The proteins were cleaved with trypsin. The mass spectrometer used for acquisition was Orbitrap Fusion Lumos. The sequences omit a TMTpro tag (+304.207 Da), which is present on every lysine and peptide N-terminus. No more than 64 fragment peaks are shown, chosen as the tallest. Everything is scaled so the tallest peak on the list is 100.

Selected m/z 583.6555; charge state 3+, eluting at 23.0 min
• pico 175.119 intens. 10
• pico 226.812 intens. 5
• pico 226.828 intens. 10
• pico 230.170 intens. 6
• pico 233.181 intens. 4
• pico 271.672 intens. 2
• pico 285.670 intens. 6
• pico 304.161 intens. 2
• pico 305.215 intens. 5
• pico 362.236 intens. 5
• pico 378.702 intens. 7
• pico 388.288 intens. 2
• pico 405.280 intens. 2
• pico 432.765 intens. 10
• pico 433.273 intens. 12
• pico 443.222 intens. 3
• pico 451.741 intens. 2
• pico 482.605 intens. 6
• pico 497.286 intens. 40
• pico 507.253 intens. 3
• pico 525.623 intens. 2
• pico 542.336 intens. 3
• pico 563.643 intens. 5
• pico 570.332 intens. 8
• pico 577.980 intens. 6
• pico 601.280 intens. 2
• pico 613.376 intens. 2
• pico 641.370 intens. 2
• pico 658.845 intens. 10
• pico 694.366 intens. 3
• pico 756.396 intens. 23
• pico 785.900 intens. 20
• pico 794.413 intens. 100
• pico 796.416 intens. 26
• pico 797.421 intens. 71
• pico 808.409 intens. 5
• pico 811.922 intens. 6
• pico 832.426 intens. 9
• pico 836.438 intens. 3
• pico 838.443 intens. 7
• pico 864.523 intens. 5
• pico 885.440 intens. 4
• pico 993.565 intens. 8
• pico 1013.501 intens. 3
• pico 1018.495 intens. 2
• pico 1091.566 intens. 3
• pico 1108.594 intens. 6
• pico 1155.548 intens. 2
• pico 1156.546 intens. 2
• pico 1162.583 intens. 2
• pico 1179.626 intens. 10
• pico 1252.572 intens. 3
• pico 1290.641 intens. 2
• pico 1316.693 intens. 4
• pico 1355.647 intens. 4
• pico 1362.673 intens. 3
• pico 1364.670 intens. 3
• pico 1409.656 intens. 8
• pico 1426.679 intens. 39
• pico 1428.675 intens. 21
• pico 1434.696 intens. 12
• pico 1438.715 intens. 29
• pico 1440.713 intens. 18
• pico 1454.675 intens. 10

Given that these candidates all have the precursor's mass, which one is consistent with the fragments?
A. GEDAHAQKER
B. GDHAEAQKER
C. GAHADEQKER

The answer is C. How many b and y ions match? 10 for A, 10 for B and 22 for C.

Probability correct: 0.99
Ion assignments: y(1) (175.12), y(2) (304.16), y(4) (864.52), y(4)²⁺ (432.77), y(5) (993.57), y(5)²⁺ (497.29), y(6) (1108.59), y(7) (1179.63), y(8) (1316.69), y(8)²⁺ (658.85), y(9)²⁺ (694.37), b(1) (362.24), b(2) (433.27), b(3) (570.33), b(3)²⁺ (285.67), b(4) (641.37), b(5) (756.40), b(5)²⁺ (378.70), b(6) (885.44), b(6)²⁺ (443.22), b(7) (1013.50), b(7)²⁺ (507.25), y(6)-NH3 (1091.57), a(2) (405.28), a(3) (542.34), a(4) (613.38), prec-NH3³⁺ (577.98), tag ion (305.22)